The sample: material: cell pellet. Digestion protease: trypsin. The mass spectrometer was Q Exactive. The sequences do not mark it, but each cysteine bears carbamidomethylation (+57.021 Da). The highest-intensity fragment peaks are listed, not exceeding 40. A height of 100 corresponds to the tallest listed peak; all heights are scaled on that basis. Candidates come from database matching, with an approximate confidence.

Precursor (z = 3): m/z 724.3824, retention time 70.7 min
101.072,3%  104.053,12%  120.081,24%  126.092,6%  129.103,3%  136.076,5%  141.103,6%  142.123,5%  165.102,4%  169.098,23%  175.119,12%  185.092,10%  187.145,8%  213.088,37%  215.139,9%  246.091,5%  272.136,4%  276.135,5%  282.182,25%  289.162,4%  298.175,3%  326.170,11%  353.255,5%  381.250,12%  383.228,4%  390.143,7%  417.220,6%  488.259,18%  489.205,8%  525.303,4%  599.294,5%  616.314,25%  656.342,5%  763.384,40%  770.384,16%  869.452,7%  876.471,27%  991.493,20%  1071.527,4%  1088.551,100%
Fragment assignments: 1088.551 y9; 763.384 y6; 213.088 int PD; 876.471 y7; 282.182 int PAL; 616.314 y5; 120.081 imm F; 169.098 int PA; 991.493 y8; 488.259 y4; 381.250 int PALV; 175.119 y1; 104.053 imm M; 326.170 int PDI; 185.092 int PD-CO; 215.139 b2; 187.145 a2; 390.143 int SGMN; 141.103 int PA-CO; 417.220 y3; 246.091 int MN; 276.135 int FQ; 599.294 y5-NH3; 272.136 y2-NH3; 1071.527 y9-NH3; 383.228 b4; 525.303 int PALVSG; 289.162 y2; 101.072 imm Q
Candidate peptides:
* LTPALVSGMNVPDIFQAQNR: 99%
Mods: none; Calculated mass: 2170.1205 Da; Mass error: +2.3 ppm; Explained intensity: 87%; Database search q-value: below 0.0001; Residues the ladder does not order: L1-T2, P3-A4, L5-V11